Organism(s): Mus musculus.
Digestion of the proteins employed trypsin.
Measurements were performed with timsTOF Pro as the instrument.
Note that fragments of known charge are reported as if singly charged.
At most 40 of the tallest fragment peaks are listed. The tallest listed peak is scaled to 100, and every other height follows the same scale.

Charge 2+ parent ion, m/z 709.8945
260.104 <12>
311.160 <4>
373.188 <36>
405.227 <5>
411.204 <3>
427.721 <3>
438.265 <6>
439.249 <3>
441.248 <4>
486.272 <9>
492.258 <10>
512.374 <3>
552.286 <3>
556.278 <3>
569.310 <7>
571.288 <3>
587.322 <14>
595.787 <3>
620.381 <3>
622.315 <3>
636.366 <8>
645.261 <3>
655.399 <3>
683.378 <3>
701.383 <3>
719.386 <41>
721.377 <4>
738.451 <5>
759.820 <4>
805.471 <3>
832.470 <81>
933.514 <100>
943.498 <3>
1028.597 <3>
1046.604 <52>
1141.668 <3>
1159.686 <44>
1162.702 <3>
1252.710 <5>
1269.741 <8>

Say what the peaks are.
405.23 [y3 +MVR]; 492.26 [y4 +S]; 719.39 [y6 +VQ]; 832.47 [y7 +L]; 933.51 [y8 +T]; 1046.60 [y9 +L]; 1159.69 [y10 +L]; 260.10 [b2 +MQ]; 373.19 [b3 +L]; 486.27 [b4 +L]; 587.32 [b5 +T]; 1028.60 [y9-H2O]; 1141.67 [y10-H2O]; 1269.74 [y11-H2O]; 569.31 [b5-H2O]; 683.38 [b6-NH3]; 701.38 [precursor-NH3^2]

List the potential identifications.
- MQLLTLVQSMVR	0.99

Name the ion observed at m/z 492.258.
m/z 492.258 = y4; the last 4 residues (SMVR), charge 1+.

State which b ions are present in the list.
b2, b3, b4 and b5.

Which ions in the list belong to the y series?
y3, y4, y6, y7, y8, y9 and y10.

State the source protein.
GTPase IMAP family member 4 (Gimap4, Q99JY3), residues 203 to 214.